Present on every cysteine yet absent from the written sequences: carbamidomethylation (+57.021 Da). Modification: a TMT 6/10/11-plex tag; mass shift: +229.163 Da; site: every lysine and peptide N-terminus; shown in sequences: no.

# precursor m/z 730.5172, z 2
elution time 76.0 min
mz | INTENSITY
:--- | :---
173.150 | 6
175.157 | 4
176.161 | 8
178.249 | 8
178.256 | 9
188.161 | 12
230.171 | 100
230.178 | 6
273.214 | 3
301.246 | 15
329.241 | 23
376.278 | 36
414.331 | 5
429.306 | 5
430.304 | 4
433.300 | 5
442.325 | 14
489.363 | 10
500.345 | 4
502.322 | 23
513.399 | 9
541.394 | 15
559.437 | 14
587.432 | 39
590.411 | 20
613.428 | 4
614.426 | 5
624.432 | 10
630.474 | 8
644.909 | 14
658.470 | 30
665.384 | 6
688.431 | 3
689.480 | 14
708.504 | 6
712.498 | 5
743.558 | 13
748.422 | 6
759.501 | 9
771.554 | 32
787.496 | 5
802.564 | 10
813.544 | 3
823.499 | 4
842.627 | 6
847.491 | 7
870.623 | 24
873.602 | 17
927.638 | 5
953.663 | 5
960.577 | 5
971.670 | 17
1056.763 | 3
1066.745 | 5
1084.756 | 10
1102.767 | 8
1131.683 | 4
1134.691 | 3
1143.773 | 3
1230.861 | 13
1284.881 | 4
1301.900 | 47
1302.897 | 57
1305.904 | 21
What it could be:
1) KAIVTLK, probability 0.99
Formula: C60[13C]12H129N12[15N]3O15; Monoisotopic mass: 1459.0106 Da; Error: +6.3 ppm; Intensity explained: 49%; Protein: Large ribosomal subunit protein uL23 (rplW, B8G1W8); Protein's organism: Desulfitobacterium hafniense; Observed mass: 1459.020 Da; Residues the ladder does not order: none
Peak annotations: 230.171 -> intact tag | 587.432 -> b1 | 376.278 -> y1 | 771.554 -> b3 | 658.470 -> b2 | 870.623 -> b4 | 590.411 -> y3 | 873.602 -> y6 | 971.670 -> b5 | 689.480 -> y4 | 559.437 -> a1 | 743.558 -> a3 | 802.564 -> y5 | 489.363 -> y2 | 1084.756 -> b6 | 630.474 -> a2 | 842.627 -> a4 | 953.663 -> b5-H2O | 1066.745 -> b6-H2O | 1056.763 -> a6

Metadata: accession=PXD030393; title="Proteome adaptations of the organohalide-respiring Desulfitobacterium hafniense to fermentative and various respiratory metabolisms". Sample source (organism): Desulfitobacterium hafniense DCB-2. The sample: strain: DCB-2; material: cells; extract: OFF-Gel peptide fraction; fraction: 12. The protease here was trypsin. Recorded with HCD fragmentation (instrument: Orbitrap Fusion Lumos).